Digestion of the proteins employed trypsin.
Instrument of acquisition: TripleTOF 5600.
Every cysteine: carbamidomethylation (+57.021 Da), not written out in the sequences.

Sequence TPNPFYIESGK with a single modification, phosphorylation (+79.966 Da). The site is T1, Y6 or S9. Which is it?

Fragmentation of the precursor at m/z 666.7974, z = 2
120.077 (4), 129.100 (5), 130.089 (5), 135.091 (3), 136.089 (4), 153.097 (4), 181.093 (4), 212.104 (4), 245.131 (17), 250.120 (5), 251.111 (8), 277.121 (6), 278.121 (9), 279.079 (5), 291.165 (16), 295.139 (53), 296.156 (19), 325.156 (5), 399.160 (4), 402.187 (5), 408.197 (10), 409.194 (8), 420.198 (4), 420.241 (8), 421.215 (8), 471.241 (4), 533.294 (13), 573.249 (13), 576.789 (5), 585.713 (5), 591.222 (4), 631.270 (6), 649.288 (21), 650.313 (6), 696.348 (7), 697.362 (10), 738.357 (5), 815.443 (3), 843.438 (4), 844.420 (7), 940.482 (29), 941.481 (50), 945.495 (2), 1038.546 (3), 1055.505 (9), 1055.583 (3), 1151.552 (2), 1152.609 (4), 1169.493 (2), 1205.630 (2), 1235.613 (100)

Compatible with b2 at 279.079, y6 at 696.348 and y8 at 940.482: T1. Not compatible: Y6. A modification at T1 accounts for y3 at 291.165, y5 at 533.294 and y8 at 940.482, whereas one at S9 does not. The answer is T1, corresponding to T(+79.97)PNPFYIESGK.

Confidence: 99%
Interpreted peaks: 295.139 [b3-98], 940.482 [y8], 291.165 [y3], 533.294 [y5], 696.348 [y6], 279.079 [b2], 843.438 [y7], 1151.552 [y10]